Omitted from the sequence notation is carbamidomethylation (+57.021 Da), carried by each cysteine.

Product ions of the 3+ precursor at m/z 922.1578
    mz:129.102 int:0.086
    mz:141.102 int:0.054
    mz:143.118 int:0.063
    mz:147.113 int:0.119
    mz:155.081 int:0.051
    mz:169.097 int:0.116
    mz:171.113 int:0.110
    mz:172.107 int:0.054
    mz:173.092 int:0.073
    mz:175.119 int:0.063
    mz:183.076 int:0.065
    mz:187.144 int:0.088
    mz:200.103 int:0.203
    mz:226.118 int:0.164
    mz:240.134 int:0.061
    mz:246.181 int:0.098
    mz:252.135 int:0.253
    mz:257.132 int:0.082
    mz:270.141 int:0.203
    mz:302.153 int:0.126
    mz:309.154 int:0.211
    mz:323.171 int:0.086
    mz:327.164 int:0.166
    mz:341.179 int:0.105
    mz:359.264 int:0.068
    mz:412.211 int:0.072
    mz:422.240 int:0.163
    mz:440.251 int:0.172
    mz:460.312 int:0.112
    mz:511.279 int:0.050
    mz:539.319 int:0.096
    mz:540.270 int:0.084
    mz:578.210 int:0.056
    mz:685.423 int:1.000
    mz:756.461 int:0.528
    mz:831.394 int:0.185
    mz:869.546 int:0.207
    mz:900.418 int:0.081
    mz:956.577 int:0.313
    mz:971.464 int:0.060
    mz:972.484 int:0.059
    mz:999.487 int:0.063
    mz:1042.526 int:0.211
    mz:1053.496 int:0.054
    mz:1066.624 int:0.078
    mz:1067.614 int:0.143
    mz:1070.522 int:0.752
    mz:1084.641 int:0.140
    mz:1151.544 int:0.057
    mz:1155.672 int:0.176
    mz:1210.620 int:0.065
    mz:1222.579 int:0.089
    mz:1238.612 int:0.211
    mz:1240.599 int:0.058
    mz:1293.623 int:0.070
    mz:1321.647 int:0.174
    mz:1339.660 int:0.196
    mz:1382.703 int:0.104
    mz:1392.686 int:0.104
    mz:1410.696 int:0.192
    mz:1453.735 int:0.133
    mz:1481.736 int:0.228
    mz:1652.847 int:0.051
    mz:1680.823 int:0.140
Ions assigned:
m/z 129.10: y1-H2O
m/z 141.10: PA-CO internal
m/z 143.12: a2
m/z 147.11: y1
m/z 155.08: PG internal
m/z 169.10: PA internal
m/z 171.11: b2
m/z 172.11: AQ-CO internal
m/z 173.09: AT internal
m/z 200.10: AQ internal
m/z 226.12: APG internal
m/z 240.13: PAA internal
m/z 246.18: y2
m/z 302.15: b3
m/z 327.16: PGAT internal
m/z 341.18: APAT internal
m/z 359.26: y3
m/z 440.25: PGATI internal
m/z 460.31: y4
m/z 539.32: PGATIV internal
m/z 685.42: y7
m/z 756.46: y8
m/z 831.39: b7
m/z 869.55: y9
m/z 956.58: y10
m/z 999.49: b9
m/z 1042.53: a10
m/z 1053.50: b10-NH3
m/z 1066.62: y11-H2O
m/z 1067.61: y11-NH3
m/z 1070.52: b10
m/z 1084.64: y11
m/z 1155.67: y12
m/z 1210.62: a12
m/z 1238.61: b12
m/z 1321.65: b13-H2O
m/z 1339.66: b13
m/z 1382.70: a14
m/z 1392.69: b14-H2O
m/z 1410.70: b14
m/z 1453.74: a15
m/z 1481.74: b15
m/z 1680.82: b17
Proposed peptide: VAMMQNRPAAPATAAQAQSIAPGATIVK
Estimated confidence: 99%
Precursor mass error: -0.3 ppm
Bond coverage: 19 of 27
Organism: Spodoptera frugiperda
Observed mass: 2763.452 Da
Order not fixed by the main ion series: V1-A2, M4-R7, P8-A9, P11-A12, P22-A24

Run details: The study covers Spodoptera frugiperda and Trichoplusia ni. Sample details: strain: Sf21; material: cells; extract: tryptic peptides, high pH reversed-phase prefractionated; method: MaxQuant Andromeda peak list, HCD FTMS. Proteins were digested with trypsin. These are deconvoluted peaks, so an ion of higher charge, the precursor included, can appear at its 1+ m/z.